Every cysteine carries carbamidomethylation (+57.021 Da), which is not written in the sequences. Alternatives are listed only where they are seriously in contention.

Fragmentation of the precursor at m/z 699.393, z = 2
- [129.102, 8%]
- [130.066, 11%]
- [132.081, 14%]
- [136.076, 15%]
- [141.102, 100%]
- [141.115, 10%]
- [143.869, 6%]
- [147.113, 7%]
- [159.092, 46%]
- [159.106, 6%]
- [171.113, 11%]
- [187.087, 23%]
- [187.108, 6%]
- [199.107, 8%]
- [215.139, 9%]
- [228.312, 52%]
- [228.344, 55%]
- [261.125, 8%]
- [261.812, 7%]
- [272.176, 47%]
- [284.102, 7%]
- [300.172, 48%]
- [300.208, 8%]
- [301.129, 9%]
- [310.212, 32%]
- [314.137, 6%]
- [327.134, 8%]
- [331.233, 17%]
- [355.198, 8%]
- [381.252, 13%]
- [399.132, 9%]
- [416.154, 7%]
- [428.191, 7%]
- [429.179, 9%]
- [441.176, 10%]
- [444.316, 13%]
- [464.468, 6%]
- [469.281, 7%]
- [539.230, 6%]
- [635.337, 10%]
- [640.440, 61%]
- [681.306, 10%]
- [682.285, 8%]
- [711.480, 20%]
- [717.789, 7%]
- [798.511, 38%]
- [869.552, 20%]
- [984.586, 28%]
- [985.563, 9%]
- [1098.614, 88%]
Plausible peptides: {"IWNDASAPVLALK": 0.99}
PTMs: none | Elemental formula: C65H104N16O18 | Calculated mass: 1396.7715 Da | Bonds covered: 9 of 12 | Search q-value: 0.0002 | Source protein: Lipoprotein (NCTC10529_01598, A0AAX2J668) | Protein positions: 189-201 | Species: Kingella kingae | Observed mass: 1396.771 Da | Order not fixed by the main ion series: I1-W2, P8-V9, A11-L12
Assignments: 1098.614 [y(11)], 640.440 [y(6)], 300.172 [b(2)], 272.176 [a(2)], 159.092 [imm(W)], 798.511 [y(8)], 310.212 [int PVL], 984.586 [y(10)], 869.552 [y(9)], 711.480 [y(7)], 331.233 [y(3)], 444.316 [y(4)], 381.252 [int APVL], 301.129 [int WN], 129.102 [y(1)-H2O], 355.198 [int SAPV], 147.113 [y(1)]

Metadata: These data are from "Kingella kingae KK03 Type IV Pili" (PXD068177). The biological material was derived from Kingella kingae PYKK081. Pili sheared from plate-grown bacteria, ultracentrifuged and ammonium sulfate precipitated; PreOmics iST in-solution LysC/trypsin digestion; nano UPLC on Orbitrap Exploris 480, data-dependent acquisition; MaxQuant search. Conditions of this sample: strain: KK03; genotype: wild type; material: purified type IV pili; medium: chocolate agar. Enzymatic digestion was performed using trypsin. For these measurements the instrument was Orbitrap Exploris 480.